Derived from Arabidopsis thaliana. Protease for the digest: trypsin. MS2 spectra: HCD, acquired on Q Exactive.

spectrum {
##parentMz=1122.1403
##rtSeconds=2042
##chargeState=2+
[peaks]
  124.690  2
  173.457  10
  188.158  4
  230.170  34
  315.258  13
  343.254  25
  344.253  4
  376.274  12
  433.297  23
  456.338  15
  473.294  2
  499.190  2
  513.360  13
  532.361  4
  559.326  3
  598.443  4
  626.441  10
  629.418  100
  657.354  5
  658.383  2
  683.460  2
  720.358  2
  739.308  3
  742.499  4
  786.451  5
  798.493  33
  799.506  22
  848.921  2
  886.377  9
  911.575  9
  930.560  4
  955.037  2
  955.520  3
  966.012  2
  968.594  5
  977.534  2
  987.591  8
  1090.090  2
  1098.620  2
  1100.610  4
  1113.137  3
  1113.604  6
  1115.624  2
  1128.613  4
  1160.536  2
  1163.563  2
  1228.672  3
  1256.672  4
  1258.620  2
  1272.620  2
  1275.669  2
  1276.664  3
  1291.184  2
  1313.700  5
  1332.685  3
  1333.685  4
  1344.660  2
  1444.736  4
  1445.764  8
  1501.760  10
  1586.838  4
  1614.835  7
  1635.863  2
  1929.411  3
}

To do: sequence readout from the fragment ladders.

The 2+ precursor at m/z 1122.1403 corresponds to a neutral mass of 2242.266 Da.

The y series goes from the C-terminus, and its starting value is water plus a proton (19.018):
y1 376.274: +357.256 = K(+229.16)
y2 433.297: +57.023 = G
y3 532.361: +99.064 = V
y4 629.418: +97.057 = P
y5 742.499: +113.081 = L/I
y6 799.506: +57.007 = G
y7 930.560: +131.054 = M
y8 987.591: +57.031 = G
y10 1275.669: +288.078 = a gap (could be C(+57.02) + Q, in either order)
y11 1332.685: +57.016 = G
y12 1445.764: +113.079 = L/I
Taking the last y ion from MH+ leaves 797.51 = a stretch that the mass alone does not identify

From a start of one proton (1.007), the b ions read from the N-terminal end:
b1 343.254: +342.247 = L/I with the terminal +229.16
b2 456.338: +113.084 = L/I
b3 513.360: +57.022 = G
b4 626.441: +113.081 = L/I
b5 683.460: +57.019 = G
b6 798.493: +115.033 = D
b7 911.575: +113.082 = L/I
b8 968.594: +57.019 = G
b9 1128.613: +160.019 = C(+57.02)
b10 1256.672: +128.059 = Q
b11 1313.700: +57.028 = G
b12 1444.736: +131.036 = M
b13 1501.760: +57.024 = G
b14 1614.835: +113.075 = L/I

With a calculated mass of 2242.258 Da, (tmt)-ILGLGDLGC(cam)QGMGIPVGK(tmt) is the matched peptide. The mass differences alone cannot distinguish L from I.

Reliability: 99%
Fragment assignments:
230.170 → cleaved tag
315.258 → a1+
343.254 → b1+
376.274 → y1+
433.297 → y2+
456.338 → b2+
513.360 → b3+
532.361 → y3+
598.443 → a4+
626.441 → b4+
629.418 → y4+
683.460 → b5+
742.499 → y5+
798.493 → b6+
799.506 → y6+
911.575 → b7+
930.560 → y7+
968.594 → b8+
987.591 → y8+
1098.620 → y9-NH3+
1113.137 → prec-H2O++
1113.604 → prec-NH3++
1115.624 → y9+
1128.613 → b9+
1256.672 → b10+
1258.620 → y10-NH3+
1275.669 → y10+
1276.664 → y10+ M+1
1313.700 → b11+
1332.685 → y11+
1444.736 → b12+
1445.764 → y12+
1501.760 → b13+
1614.835 → b14+